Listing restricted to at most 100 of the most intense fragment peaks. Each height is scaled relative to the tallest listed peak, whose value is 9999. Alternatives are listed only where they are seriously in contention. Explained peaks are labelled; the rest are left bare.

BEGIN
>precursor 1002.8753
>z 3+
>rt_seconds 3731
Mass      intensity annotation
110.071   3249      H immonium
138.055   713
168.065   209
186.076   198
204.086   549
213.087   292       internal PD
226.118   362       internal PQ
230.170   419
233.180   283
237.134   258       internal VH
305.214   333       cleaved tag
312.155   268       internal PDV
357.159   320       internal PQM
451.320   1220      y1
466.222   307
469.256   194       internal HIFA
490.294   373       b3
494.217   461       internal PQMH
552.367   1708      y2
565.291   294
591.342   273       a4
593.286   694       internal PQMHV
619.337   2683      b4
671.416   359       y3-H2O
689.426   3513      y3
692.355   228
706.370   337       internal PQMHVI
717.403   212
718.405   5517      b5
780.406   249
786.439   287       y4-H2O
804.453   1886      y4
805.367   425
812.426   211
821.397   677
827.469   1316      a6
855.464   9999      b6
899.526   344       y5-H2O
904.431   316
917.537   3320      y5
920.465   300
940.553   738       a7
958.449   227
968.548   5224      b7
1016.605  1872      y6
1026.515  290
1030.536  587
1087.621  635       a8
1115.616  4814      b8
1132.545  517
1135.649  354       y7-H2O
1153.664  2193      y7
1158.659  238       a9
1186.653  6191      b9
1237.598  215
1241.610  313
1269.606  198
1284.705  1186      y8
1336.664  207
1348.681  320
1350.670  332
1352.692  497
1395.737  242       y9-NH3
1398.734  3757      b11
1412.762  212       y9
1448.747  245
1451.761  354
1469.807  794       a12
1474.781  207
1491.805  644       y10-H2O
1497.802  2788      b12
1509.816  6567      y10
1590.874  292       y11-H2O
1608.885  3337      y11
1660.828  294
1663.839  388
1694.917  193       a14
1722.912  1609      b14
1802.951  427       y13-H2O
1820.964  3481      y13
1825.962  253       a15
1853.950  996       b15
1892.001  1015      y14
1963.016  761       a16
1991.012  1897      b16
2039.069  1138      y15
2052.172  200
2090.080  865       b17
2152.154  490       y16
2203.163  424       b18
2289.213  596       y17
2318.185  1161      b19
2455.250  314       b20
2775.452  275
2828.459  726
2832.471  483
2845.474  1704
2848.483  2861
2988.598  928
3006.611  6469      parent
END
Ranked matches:
1. (+304.21)-GGAEVHIFAPDVPQMHVIDHTK(+304.21) - confident, 99%
Molecular formula: C123[13C]14H214N32[15N]4O37S
Calculated mass: 3005.6042 Da
Share of listed intensity explained: 85%
Backbone bonds with an ion: 18 of 21
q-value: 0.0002
Measured neutral mass: 3005.604 Da

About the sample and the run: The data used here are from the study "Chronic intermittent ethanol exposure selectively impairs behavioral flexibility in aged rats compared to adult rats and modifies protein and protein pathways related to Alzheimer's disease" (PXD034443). Source organism: Rattus norvegicus. Recorded for this sample: material: hippocampus; time: aged (70 weeks old at start); tmt mix: ethanol gavage and water gavage rats; fraction: 1. The protease used was trypsin. Source instrument: Q Exactive HF.